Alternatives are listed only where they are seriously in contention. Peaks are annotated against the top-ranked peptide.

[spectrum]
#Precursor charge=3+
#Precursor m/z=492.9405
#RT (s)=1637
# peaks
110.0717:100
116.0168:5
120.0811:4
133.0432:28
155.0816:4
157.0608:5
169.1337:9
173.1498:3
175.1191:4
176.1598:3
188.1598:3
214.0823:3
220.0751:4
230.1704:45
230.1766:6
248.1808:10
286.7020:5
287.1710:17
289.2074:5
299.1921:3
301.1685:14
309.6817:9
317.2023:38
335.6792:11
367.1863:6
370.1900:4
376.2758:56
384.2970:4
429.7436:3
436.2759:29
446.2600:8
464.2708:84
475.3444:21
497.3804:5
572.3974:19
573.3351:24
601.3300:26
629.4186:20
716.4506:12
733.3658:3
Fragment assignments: [(376.28, "y1 +K[TMT6plex]"), (475.34, "y2 +V"), (572.40, "y3 +P"), (286.70, "y3²⁺"), (629.42, "y4 +G"), (716.45, "y5 +S"), (317.20, "b1 +[TMT6plex]-S"), (464.27, "b2 +F"), (601.33, "b3 +H"), (301.17, "b3²⁺"), (429.74, "y6-H2O²⁺"), (446.26, "b2-H2O"), (289.21, "a1"), (436.28, "a2"), (573.34, "a3"), (155.08, "int. GP"), (110.07, "imm H"), (120.08, "imm F"), (133.04, "imm C(cam)"), (230.17, "whole tag")]
Candidate peptides:
1. [TMT6plex]-SFHC[Carbamidomethyl]SGPVK[TMT6plex] (0.99)
Modifications: a TMT 6/10/11-plex tag on the N-terminus, carbamidomethylation on C4 and a TMT 6/10/11-plex tag on K9; Precursor error: +2.4 ppm; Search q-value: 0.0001; Observed mass: 1475.800 Da; Stretches of unproven order: none

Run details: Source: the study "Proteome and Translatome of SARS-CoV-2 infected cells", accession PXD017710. Sampled organism(s): Homo sapiens. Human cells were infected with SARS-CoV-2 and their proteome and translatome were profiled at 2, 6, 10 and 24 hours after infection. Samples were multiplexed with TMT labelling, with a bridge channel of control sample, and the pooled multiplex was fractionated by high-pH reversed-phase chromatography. Sample details: run type: fraction series; material: cells; fraction: 8. Digestion enzyme: trypsin. The fragmentation method was HCD, and the measurements were made on Q Exactive HF.